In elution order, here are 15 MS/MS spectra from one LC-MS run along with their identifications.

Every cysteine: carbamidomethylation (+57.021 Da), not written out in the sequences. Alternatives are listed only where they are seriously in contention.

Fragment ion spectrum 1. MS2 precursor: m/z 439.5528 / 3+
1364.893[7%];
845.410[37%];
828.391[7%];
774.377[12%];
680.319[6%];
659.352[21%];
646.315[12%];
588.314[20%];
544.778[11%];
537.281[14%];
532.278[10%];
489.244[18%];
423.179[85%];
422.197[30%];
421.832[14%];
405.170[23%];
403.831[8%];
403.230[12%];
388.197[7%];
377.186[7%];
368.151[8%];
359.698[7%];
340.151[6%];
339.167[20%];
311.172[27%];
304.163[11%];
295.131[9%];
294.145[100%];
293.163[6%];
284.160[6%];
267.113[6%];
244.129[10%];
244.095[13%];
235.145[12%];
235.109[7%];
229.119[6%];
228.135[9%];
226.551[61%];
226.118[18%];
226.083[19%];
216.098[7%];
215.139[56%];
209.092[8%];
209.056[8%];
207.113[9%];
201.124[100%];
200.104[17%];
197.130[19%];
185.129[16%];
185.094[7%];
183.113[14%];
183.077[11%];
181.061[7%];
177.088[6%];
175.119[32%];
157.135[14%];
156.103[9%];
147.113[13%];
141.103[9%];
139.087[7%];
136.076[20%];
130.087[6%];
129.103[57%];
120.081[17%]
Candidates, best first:
* DLDKAQNEVER, 99%
Modifications: none
Formula: C53H89N17O22
Explained intensity: 21%
Backbone bonds with an ion: 8 of 10
From protein: Glucosidase 2 subunit beta (FOMPIDRAFT_1142619, S8EF42)
Fragment assignments:
| m/z | ion |
|---|---|
| 175.119 | y1 |
| 304.163 | y2 |
| 403.230 | y3 |
| 532.278 | y4 |
| 646.315 | y5 |
| 774.377 | y6 |
| 845.410 | y7 |
| 544.778 | y9++ |
| 229.119 | b2 |
| 828.391 | y7-NH3 |
| 201.124 | a2 |

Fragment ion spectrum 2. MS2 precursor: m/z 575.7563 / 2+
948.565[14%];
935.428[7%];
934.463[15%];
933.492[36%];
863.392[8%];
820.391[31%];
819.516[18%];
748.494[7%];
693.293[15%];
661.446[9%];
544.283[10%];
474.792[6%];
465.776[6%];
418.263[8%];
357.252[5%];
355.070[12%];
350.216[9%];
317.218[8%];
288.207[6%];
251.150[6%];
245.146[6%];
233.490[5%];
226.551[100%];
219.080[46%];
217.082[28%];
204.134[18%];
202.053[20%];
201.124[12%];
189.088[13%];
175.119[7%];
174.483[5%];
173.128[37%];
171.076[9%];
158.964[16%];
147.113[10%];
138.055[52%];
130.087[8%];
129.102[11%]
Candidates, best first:
* TDAGLDMNEGK, 99%
Modifications: none
Formula: C45H75N13O20S
Explained intensity: 17%
Backbone bonds with an ion: 5 of 10
From protein: CCT-beta (FOMPIDRAFT_1169112, S8EZH2)
Fragment assignments:
| m/z | ion |
|---|---|
| 147.113 | y1 |
| 204.134 | y2 |
| 693.293 | y6 |
| 863.392 | y8 |
| 217.082 | b2 |
| 129.102 | y1-H2O |
| 130.087 | y1-NH3 |
| 189.088 | a2 |

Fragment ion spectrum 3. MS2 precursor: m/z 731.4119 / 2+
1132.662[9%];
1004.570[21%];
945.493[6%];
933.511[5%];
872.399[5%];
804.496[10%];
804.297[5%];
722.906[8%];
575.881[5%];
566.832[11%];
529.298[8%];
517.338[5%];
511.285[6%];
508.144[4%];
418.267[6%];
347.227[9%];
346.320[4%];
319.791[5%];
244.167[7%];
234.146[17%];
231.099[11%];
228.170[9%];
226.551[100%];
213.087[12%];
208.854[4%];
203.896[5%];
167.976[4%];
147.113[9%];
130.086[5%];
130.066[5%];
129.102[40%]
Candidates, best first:
* ETVKAESSIVALSK, 99%
Modifications: none
Formula: C63H112N16O23
Explained intensity: 57%
Backbone bonds with an ion: 10 of 13
Fragment assignments:
| m/z | ion |
|---|---|
| 147.113 | y1 |
| 234.146 | y2 |
| 347.227 | y3 |
| 418.267 | y4 |
| 517.338 | y5 |
| 804.496 | y8 |
| 933.511 | y9 |
| 1004.570 | y10 |
| 1132.662 | y11 |
| 566.832 | y11++ |
| 231.099 | b2 |
| 529.298 | b5 |
| 945.493 | b9 |
| 129.102 | y1-H2O |
| 130.086 | y1-NH3 |
| 213.087 | b2-H2O |
| 511.285 | b5-H2O |
| 722.906 | precursor-NH3++ |
| 228.170 | internal VK |

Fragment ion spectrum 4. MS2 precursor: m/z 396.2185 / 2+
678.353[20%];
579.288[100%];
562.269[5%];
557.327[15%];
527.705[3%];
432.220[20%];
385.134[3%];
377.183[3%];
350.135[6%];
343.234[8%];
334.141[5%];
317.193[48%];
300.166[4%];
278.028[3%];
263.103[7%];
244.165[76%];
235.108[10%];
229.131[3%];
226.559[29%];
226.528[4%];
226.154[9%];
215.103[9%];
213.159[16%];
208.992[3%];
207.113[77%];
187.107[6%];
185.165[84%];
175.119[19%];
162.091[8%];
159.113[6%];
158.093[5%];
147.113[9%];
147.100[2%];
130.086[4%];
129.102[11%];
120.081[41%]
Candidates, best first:
* SFDVVPK, 95%
Modifications: none
Formula: C37H58N8O11
Explained intensity: 39%
Backbone bonds with an ion: 5 of 6
From protein: Uncharacterized protein (FOMPIDRAFT_1156848, S8FTQ8)
Fragment assignments:
| m/z | ion |
|---|---|
| 147.113 | y1 |
| 244.165 | y2 |
| 343.234 | y3 |
| 557.327 | y5 |
| 235.108 | b2 |
| 350.135 | b3 |
| 129.102 | y1-H2O |
| 130.086 | y1-NH3 |
| 226.154 | y2-H2O |
| 207.113 | a2 |
| 120.081 | imm(F) |

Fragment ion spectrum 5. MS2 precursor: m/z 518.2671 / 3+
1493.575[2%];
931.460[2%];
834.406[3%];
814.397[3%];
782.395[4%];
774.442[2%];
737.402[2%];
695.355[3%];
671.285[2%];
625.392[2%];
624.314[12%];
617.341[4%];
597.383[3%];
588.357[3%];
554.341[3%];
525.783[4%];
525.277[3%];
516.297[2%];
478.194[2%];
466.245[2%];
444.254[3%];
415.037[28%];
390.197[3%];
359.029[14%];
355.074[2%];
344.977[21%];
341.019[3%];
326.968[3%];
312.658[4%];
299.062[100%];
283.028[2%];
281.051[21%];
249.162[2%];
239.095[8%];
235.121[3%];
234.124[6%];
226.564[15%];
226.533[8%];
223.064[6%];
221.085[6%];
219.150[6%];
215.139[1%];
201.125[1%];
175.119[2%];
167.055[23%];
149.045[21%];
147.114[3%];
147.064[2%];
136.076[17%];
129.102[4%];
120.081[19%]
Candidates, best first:
* NFLEGPLSHNPATR, 90%
Modifications: none
Formula: C68H105N21O21
Explained intensity: 9%
Backbone bonds with an ion: 5 of 13
From protein: Oxaloacetate acetylhydrolase (FOMPIDRAFT_1049706, S8FQ07)
Fragment assignments:
| m/z | ion |
|---|---|
| 175.119 | y1 |
| 444.254 | y4 |
| 695.355 | y6 |
| 782.395 | y7 |
| 525.277 | y10++ |
| 234.124 | a2 |
| 120.081 | imm(F) |

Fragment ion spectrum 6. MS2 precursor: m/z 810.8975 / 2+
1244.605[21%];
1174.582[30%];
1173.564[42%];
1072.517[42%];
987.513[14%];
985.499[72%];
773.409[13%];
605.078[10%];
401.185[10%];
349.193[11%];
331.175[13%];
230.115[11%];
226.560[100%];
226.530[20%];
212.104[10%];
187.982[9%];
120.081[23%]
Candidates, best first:
* AGTFATSPDIEVQER, 90%
Modifications: none
Formula: C69H109N19O26
Explained intensity: 52%
Backbone bonds with an ion: 6 of 14
From protein: AP-3 complex subunit delta (FOMPIDRAFT_1022378, S8FYU2)
Fragment assignments:
| m/z | ion |
|---|---|
| 773.409 | y6 |
| 985.499 | y8 |
| 1072.517 | y9 |
| 1173.564 | y10 |
| 1244.605 | y11 |
| 230.115 | b3 |
| 212.104 | b3-H2O |
| 120.081 | imm(F) |

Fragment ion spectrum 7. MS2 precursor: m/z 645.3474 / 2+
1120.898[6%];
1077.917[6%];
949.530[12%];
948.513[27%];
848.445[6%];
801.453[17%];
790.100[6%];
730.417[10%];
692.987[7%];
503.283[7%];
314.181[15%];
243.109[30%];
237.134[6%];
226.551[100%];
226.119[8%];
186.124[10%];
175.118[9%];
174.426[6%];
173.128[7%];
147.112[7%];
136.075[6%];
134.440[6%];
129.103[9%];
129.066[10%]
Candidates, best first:
* AGNVFAVQGLEGK, 99%
Modifications: none
Formula: C57H92N16O18
Explained intensity: 38%
Backbone bonds with an ion: 7 of 12
Fragment assignments:
| m/z | ion |
|---|---|
| 147.112 | y1 |
| 503.283 | y5 |
| 730.417 | y7 |
| 801.453 | y8 |
| 948.513 | y9 |
| 129.066 | b2 |
| 243.109 | b3 |
| 129.103 | y1-H2O |
| 186.124 | y2-H2O |

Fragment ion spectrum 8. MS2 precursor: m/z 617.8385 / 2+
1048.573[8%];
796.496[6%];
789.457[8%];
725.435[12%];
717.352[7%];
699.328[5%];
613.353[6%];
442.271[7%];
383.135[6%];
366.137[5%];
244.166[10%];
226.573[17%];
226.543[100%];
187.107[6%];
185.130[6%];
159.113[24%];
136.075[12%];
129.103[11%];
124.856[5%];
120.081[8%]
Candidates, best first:
* SVTGTFTVPTPK, 90%
Modifications: none
Formula: C56H91N13O18
Explained intensity: 31%
Backbone bonds with an ion: 4 of 11
Fragment assignments:
| m/z | ion |
|---|---|
| 244.166 | y2 |
| 442.271 | y4 |
| 789.457 | y7 |
| 1048.573 | y10 |
| 187.107 | b2 |
| 129.103 | y1-H2O |
| 159.113 | a2 |
| 120.081 | imm(F) |

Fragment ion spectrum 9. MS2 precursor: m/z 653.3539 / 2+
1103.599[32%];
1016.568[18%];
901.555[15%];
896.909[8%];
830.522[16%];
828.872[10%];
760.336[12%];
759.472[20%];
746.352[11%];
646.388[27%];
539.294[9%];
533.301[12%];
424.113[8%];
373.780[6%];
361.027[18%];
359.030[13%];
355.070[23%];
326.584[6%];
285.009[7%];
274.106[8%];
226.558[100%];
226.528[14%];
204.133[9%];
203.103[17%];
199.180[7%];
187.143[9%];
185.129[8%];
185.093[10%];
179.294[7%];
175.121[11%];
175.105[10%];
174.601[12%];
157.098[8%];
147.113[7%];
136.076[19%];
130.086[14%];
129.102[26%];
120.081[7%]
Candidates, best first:
* TTSDAALLSSLAR, 99%
Modifications: none
Formula: C54H96N16O21
Explained intensity: 33%
Backbone bonds with an ion: 8 of 12
From protein: Mitochondrial escape protein 2 (FOMPIDRAFT_152526, S8E6E8)
Fragment assignments:
| m/z | ion |
|---|---|
| 175.121 | y1 |
| 533.301 | y5 |
| 646.388 | y6 |
| 759.472 | y7 |
| 830.522 | y8 |
| 901.555 | y9 |
| 1016.568 | y10 |
| 1103.599 | y11 |
| 203.103 | b2 |
| 185.093 | b2-H2O |
| 175.105 | a2 |

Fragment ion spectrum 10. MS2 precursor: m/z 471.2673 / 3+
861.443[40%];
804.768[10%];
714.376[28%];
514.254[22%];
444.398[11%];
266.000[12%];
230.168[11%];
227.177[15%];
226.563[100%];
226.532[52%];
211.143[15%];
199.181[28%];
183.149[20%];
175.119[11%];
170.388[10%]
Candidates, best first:
* ILNPLFSIAHMR, 90%
Modifications: none
Formula: C65H106N18O15S
Explained intensity: 37%
Backbone bonds with an ion: 5 of 11
From protein: Cytochrome P450 (FOMPIDRAFT_38782, S8EK59)
Fragment assignments:
| m/z | ion |
|---|---|
| 175.119 | y1 |
| 514.254 | y4 |
| 714.376 | y6 |
| 861.443 | y7 |
| 227.177 | b2 |
| 199.181 | a2 |

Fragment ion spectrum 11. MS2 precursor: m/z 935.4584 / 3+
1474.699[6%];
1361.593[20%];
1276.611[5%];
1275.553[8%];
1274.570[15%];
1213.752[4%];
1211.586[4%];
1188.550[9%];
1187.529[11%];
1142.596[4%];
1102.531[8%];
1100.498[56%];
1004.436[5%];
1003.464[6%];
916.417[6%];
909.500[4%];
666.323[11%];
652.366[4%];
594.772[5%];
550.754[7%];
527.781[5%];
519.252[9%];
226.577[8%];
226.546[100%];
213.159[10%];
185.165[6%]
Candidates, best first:
* LVEQSLGSLSGASTLSSSPSSYFGGETR, 90%
Modifications: none
Formula: C119H190N32O46
Explained intensity: 52%
Backbone bonds with an ion: 11 of 27
From protein: Cytochrome b-c1 complex subunit 2, mitochondrial (FOMPIDRAFT_1023992, S8E5T2)
Fragment assignments:
| m/z | ion |
|---|---|
| 519.252 | y5 |
| 666.323 | y6 |
| 916.417 | y8 |
| 1003.464 | y9 |
| 1100.498 | y10 |
| 550.754 | y10++ |
| 1187.529 | y11 |
| 1274.570 | y12 |
| 1361.593 | y13 |
| 1474.699 | y14 |
| 213.159 | b2 |
| 1142.596 | b12 |
| 652.366 | b6-H2O |
| 909.500 | b9-H2O |
| 185.165 | a2 |

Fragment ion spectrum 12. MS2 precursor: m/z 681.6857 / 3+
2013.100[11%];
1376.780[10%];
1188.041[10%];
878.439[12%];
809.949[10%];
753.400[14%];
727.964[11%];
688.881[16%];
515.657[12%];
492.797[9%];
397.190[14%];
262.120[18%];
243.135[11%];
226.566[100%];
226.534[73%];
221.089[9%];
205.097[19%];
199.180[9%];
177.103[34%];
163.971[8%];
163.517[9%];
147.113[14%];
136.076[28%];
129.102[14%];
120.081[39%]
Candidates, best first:
* GFGYIEFGDLDGLKDGLVK, 90%
Modifications: none
Formula: C95H143N21O29
Explained intensity: 40%
Backbone bonds with an ion: 6 of 18
From protein: RRM domain-containing protein (FOMPIDRAFT_1026473, S8DJ31)
Fragment assignments:
| m/z | ion |
|---|---|
| 147.113 | y1 |
| 688.881 | y13++ |
| 753.400 | y14++ |
| 809.949 | y15++ |
| 205.097 | b2 |
| 262.120 | b3 |
| 129.102 | y1-H2O |
| 177.103 | a2 |
| 120.081 | imm(F) |
| 136.076 | imm(Y) |

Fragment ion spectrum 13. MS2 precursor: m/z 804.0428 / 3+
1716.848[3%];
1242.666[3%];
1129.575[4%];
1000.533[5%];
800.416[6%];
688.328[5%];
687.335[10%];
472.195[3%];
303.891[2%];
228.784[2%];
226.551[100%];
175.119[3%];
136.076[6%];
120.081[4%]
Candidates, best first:
* QDYGSADLGTCLESLIGGNHFR, 90%
Modifications: only the fixed ones
Formula: C102H156N30O36S
Explained intensity: 26%
Backbone bonds with an ion: 6 of 21
From protein: Uncharacterized protein (FOMPIDRAFT_1024023, S8E984)
Fragment assignments:
| m/z | ion |
|---|---|
| 175.119 | y1 |
| 687.335 | y6 |
| 800.416 | y7 |
| 1000.533 | y9 |
| 1129.575 | y10 |
| 1242.666 | y11 |
| 120.081 | imm(F) |
| 136.076 | imm(Y) |

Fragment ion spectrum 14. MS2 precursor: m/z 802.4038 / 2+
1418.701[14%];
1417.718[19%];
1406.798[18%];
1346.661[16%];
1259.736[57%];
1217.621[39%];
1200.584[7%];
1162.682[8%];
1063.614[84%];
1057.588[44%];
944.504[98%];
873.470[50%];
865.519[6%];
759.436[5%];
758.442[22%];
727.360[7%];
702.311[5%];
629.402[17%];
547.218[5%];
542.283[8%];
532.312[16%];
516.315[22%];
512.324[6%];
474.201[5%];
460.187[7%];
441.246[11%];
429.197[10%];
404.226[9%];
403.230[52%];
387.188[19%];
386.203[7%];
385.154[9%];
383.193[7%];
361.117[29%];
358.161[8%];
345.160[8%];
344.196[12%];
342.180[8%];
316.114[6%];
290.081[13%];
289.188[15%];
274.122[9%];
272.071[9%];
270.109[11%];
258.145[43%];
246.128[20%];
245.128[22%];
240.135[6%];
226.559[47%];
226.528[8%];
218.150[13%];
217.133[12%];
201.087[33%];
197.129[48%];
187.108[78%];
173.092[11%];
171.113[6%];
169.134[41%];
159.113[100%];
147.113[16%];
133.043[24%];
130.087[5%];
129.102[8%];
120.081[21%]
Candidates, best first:
* SVAECLADELINAAK, 99%
Modifications: only the fixed ones
Formula: C67H114N18O25S
Explained intensity: 63%
Backbone bonds with an ion: 13 of 14
Fragment assignments:
| m/z | ion |
|---|---|
| 147.113 | y1 |
| 218.150 | y2 |
| 289.188 | y3 |
| 403.230 | y4 |
| 516.315 | y5 |
| 629.402 | y6 |
| 758.442 | y7 |
| 873.470 | y8 |
| 944.504 | y9 |
| 1057.588 | y10 |
| 1217.621 | y11 |
| 1346.661 | y12 |
| 187.108 | b2 |
| 258.145 | b3 |
| 387.188 | b4 |
| 547.218 | b5 |
| 129.102 | y1-H2O |
| 130.087 | y1-NH3 |
| 386.203 | y4-NH3 |
| 1200.584 | y11-NH3 |
| 240.135 | b3-H2O |
| 159.113 | a2 |
| 171.113 | internal VA |
| 173.092 | internal AE-CO |
| 201.087 | internal AE |
| 246.128 | internal CL-CO |
| 272.071 | internal EC-H2O |
| 274.122 | internal CL |
| 290.081 | internal EC |
| 316.114 | internal ADE |
| 345.160 | internal CLA |
| 358.161 | internal DEL |
| 361.117 | internal AEC |
| 429.197 | internal LADE |
| 460.187 | internal VAEC |
| 474.201 | internal AECL |
| 133.043 | imm(C(cam)) |
Probable second peptide in the scan: VPFPVPTTYITVLR [z=2] - b2 197.129, b3 344.196, y7 865.519, y9 1063.614, y10 1162.682, y11 1259.736, y12 1406.798

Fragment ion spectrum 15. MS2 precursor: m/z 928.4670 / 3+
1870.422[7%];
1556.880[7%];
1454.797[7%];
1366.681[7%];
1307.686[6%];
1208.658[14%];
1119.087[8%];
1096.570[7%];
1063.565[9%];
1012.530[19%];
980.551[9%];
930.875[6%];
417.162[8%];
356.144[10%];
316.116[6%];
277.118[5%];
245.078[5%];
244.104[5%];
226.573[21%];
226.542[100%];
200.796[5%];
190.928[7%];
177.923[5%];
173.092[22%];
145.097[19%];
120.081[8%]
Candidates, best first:
* TAEDLETPEELTFVLDSKTEQFIK, 90%
Modifications: none
Formula: C124H195N27O45
Explained intensity: 39%
Backbone bonds with an ion: 6 of 23
From protein: Carnitine O-acetyltransferase, mitochondrial (FOMPIDRAFT_1025351, S8DZF3)
Fragment assignments:
| m/z | ion |
|---|---|
| 980.551 | y8 |
| 1208.658 | y10 |
| 1454.797 | y12 |
| 1012.530 | y17++ |
| 173.092 | b2 |
| 417.162 | b4 |
| 1119.087 | y19-NH3++ |
| 145.097 | a2 |
| 316.116 | internal AED |
| 356.144 | internal PEE |
| 120.081 | imm(F) |

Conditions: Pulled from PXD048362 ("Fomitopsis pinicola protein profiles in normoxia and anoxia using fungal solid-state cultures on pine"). In terms of species, the sample is from Fomitopsis pinicola. Proteolysis was carried out with trypsin. Measurements were performed with Orbitrap Exploris 480 as the instrument.